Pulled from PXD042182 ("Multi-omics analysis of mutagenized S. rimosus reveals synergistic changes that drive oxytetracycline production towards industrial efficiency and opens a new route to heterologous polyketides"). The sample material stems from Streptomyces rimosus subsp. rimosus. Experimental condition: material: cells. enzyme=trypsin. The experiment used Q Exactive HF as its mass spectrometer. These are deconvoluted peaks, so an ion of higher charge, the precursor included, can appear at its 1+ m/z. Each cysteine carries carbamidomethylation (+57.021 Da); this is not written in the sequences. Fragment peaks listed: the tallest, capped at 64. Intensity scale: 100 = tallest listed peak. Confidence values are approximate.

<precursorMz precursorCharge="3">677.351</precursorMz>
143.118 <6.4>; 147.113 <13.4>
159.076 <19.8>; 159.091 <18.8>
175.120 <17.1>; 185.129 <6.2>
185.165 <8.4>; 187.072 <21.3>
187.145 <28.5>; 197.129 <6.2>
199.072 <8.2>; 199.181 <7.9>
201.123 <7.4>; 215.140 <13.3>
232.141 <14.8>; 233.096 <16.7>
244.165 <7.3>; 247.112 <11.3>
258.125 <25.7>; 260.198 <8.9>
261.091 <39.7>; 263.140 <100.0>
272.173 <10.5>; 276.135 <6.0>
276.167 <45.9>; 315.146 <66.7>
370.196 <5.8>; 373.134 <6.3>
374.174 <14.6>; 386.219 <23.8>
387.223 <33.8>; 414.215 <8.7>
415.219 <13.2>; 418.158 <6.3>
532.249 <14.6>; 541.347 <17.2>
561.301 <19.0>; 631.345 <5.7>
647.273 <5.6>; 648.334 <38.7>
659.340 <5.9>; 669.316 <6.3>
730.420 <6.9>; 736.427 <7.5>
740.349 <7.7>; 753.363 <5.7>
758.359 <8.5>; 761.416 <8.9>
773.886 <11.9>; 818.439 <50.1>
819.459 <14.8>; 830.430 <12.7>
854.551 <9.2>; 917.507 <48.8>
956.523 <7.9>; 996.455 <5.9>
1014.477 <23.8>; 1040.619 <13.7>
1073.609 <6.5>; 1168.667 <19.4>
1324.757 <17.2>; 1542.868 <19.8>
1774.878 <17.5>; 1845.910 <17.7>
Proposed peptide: TLDDELAAQGVVGISGIDTR
ID confidence: confident, 99%
Lower-ranked matches: -
Modifications: none | Explained intensity: 29% | Bonds covered: 10 of 19 | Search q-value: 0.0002 | Protein: Carbamoyl phosphate synthase small chain (carA3, A0ABY3ZBT9) | Position in protein: 110-129 | Organism: Streptomyces rimosus | Residues the ladder does not order: T1-L2, D3-A7, A8-G10, G16-D18
Ion assignments: y1+ at 175.12; a2+ at 187.15; b2-H2O+ at 197.13; b2+ at 215.14; y2+ at 276.17; y5+ at 561.30; y6+ at 648.33; b6-H2O+ at 669.32; b7-H2O+ at 740.35; b7+ at 758.36; y7+ at 761.42; y8+ at 818.44; y9+ at 917.51; b10+ at 1014.48